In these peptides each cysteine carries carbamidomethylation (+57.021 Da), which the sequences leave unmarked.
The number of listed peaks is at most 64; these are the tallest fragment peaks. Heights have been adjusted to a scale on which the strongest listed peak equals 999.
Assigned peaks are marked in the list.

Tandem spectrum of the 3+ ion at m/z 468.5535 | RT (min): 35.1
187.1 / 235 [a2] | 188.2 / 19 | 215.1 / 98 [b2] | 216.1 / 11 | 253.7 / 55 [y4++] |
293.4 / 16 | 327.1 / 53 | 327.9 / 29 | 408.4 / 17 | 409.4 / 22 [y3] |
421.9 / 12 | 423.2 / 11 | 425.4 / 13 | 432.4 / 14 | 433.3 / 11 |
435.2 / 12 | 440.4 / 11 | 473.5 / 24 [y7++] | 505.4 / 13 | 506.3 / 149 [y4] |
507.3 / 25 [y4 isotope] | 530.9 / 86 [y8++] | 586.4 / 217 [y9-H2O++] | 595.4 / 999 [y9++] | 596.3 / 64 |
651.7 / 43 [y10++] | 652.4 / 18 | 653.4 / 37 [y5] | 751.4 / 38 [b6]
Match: TLEDYEFPSHR(+10)
Estimated confidence: confident
Modified residues: a heavy SILAC label on R11; Monoisotopic mass: 1402.6393 Da; Precursor mass error: -0.4 ppm; Bond coverage: 7 of 10; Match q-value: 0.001; Source protein: Nicotinamide/nicotinic acid mononucleotide adenylyltransferase 1 (NMA1, Q06178); Precursor neutral mass: 1402.639 Da; Order taken from the database: Y5-E6, S9-R11

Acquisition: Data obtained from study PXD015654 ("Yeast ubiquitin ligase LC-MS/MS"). Sample source (organism): Saccharomyces cerevisiae. Sample details: material: cells; medium: synthetic complete medium (SILAC light/heavy); time: early logarithmic phase. Protease used: trypsin. Peptides were fragmented with CID and the spectra were recorded on LTQ Orbitrap Velos. Fragment tolerance: 0.5 m/z.